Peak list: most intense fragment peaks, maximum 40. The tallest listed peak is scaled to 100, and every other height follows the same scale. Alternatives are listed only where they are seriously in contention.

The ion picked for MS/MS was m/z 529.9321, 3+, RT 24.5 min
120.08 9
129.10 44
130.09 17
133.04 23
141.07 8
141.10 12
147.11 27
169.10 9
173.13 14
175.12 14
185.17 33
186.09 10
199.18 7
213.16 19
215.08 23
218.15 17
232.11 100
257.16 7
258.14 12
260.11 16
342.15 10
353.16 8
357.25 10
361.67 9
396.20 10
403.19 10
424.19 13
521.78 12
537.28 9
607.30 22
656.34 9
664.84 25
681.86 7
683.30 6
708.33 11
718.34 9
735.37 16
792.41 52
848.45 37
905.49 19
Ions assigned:
147.11,y1
218.15,y2
792.41,y8
905.49,y9
521.78,y10^2+
664.84,y13^2+
260.11,b2
683.30,b6
342.15,b6^2+
129.10,y1-18
130.09,y1-17
656.34,y13-17^2+
133.04,a1
232.11,a2
258.14,internal-IGS
353.16,internal-TNH
424.19,internal-ATNH
Potential peptides:
- C[Carbamidomethyl]VATNHIGSSETLAK [0.90]
Modifications: carbamidomethylation on C1
Monoisotopic mass: 1586.7723 Da
Explained intensity: 57%
Cleavages seen: 6 of 14
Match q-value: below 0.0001
Taxon: Dicentrarchus labrax
Observed mass: 1586.774 Da

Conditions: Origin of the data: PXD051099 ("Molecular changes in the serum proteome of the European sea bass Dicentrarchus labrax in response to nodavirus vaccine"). The sample was obtained from Dicentrarchus labrax. Recorded for this sample: material: blood serum. The peptides result from digestion with trypsin. For these measurements the instrument was Orbitrap Exploris 480.